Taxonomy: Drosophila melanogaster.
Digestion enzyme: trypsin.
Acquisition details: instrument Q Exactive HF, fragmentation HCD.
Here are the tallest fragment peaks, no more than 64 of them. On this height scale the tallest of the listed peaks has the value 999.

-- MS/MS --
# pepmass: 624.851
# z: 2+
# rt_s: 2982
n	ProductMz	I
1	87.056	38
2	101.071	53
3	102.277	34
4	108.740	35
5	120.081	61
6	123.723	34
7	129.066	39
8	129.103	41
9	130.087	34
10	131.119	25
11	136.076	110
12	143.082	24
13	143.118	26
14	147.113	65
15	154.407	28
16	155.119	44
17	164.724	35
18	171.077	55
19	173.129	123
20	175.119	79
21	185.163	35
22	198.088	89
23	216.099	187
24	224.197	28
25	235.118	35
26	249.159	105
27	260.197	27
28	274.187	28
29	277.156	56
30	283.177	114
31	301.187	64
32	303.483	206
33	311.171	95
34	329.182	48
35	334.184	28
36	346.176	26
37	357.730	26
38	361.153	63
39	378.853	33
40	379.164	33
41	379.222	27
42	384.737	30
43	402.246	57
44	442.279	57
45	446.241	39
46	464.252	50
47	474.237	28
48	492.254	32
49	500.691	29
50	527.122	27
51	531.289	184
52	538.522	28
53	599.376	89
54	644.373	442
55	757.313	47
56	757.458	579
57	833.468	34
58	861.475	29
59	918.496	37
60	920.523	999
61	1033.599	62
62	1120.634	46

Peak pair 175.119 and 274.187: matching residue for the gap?
With a residue mass of 99.068, valine (V) matches the gap of 99.068.

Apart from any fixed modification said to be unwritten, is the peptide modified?
Nope.

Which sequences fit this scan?
GASIYIIEQVR (confident, 99%)

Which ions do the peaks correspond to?
101.071 a_2+; 129.066 b_2+; 136.076 imm Y; 175.119 y_1+; 198.088 b_3-H2O+; 216.099 b_3+; 249.159 internal IY-CO; 274.187 y_2+; 277.156 internal IY; 301.187 a_4+; 311.171 b_4-H2O+; 329.182 b_4+; 402.246 y_3+; 464.252 a_5+; 474.237 b_5-H2O+; 492.254 b_5+; 531.289 y_4+; 644.373 y_5+; 757.458 y_6+; 920.523 y_7+; 1033.599 y_8+; 1120.634 y_9+

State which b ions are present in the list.
b2, b3, b4 and b5.

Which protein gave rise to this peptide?
Queuosine 5'-phosphate N-glycosylase/hydrolase (Dmel\CG9752, Q9W2I2), residues 281 to 291; the same sequence is also encoded elsewhere (other genes: 1).